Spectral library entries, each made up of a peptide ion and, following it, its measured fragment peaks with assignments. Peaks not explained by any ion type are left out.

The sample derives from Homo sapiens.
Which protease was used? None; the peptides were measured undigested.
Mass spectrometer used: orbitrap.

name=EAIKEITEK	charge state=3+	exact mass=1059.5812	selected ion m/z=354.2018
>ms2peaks
74.059   12 y1++
84.045   15 imm E-H2O
84.081   28 imm K-NH3
86.097   100 imm L/I
102.056   13 a1
129.103   58 y1-H2O
130.087   12 y1-NH3
147.113   25 y1
173.093   4 a2
183.076   5 b2-H2O
203.103   6 int. TE-CO
231.098   4 int. TE
237.135   2 y4-NH3++
242.187   3 int. IK
258.145   12 y2-H2O
276.156   8 y2
359.196   2 y3-H2O
365.703   7 y6-NH3++
374.215   9 y6++
377.203   29 y3
490.290   6 y4
553.300   27 b5-H2O
601.320   8 y5-H2O
619.331   10 y5
747.424   4 y6
842.499   6 y7-H2O
END
Assignment confidence: 0.99

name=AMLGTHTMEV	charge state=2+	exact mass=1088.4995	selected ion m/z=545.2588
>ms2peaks
84.045   4 imm E-H2O
86.097   60 imm L/I
102.056   8 imm E
104.053   14 imm M
110.072   16 imm H
118.087   33 y1
175.091   100 a2
203.085   56 b2
229.119   22 y2-H2O
239.115   9 int. TH
296.137   7 int. GTH
397.182   10 int. GTHT
409.220   8 int. LGTH
499.197   4 int. HTME
598.265   5 y5-H2O
616.275   8 y5
694.331   5 b7-H2O
712.341   7 b7
717.330   4 y6
756.334   9 y7-H2O
774.347   25 y7
825.370   7 b8-H2O
869.424   18 y8-H2O
887.430   25 y8
972.423   10 b9
END
Assignment confidence: 0.99

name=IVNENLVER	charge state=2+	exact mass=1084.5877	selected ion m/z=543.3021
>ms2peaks
84.045   2 imm E-H2O
86.097   59 imm L/I
87.056   3 imm N
102.055   2 imm E
175.119   13 y1
185.165   55 a2
213.160   16 b2
214.119   2 int. VN
304.161   5 y2
327.202   2 b3
403.231   6 y3
471.222   1 int. NENL
516.314   6 y4
613.327   1 y5-NH3
630.359   17 y5
759.401   16 y6
856.424   12 y7-NH3
873.443   100 y7
955.480   2 y8-NH3
972.515   18 y8
END
Assignment confidence: 0.99